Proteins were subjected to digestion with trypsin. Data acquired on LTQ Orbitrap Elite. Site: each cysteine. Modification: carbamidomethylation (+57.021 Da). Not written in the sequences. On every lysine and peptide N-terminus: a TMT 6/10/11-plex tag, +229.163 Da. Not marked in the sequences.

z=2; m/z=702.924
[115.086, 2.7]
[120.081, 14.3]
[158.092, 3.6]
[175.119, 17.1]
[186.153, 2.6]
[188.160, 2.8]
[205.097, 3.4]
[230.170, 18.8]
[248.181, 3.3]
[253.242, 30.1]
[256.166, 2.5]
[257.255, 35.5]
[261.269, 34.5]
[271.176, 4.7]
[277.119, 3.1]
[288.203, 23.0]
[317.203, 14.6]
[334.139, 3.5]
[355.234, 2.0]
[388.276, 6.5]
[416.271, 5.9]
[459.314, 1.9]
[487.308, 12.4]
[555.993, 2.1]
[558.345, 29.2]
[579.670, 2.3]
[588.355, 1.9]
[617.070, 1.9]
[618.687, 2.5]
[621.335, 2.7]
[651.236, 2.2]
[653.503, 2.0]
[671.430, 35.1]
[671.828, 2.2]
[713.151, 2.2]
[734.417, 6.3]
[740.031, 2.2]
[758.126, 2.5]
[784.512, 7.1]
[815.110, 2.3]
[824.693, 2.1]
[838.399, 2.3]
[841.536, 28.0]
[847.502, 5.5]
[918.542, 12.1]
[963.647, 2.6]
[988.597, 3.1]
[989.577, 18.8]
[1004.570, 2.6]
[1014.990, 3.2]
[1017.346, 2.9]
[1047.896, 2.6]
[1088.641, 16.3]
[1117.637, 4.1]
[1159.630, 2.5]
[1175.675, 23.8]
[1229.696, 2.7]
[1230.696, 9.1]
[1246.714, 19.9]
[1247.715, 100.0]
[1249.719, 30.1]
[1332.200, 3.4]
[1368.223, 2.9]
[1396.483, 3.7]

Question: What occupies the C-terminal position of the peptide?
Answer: R = arginine.

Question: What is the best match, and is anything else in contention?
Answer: SVAALLGFELR
Est. probability: 99%

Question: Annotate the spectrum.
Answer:
- imm F, 120.081
- y1-NH3, 158.092
- y1, 175.119
- internal GF, 205.097
- intact tag, 230.170
- internal AAL, 256.166
- y2-NH3, 271.176
- internal FE, 277.119
- y2, 288.203
- b1, 317.203
- internal GFE, 334.139
- internal VAAL, 355.234
- a2, 388.276
- b2, 416.271
- a3, 459.314
- b3, 487.308
- b4, 558.345
- y5, 621.335
- b5, 671.430
- y6, 734.417
- b6, 784.512
- b7, 841.536
- y7, 847.502
- y8, 918.542
- b8, 988.597
- y9, 989.577
- y10, 1088.641
- b9, 1117.637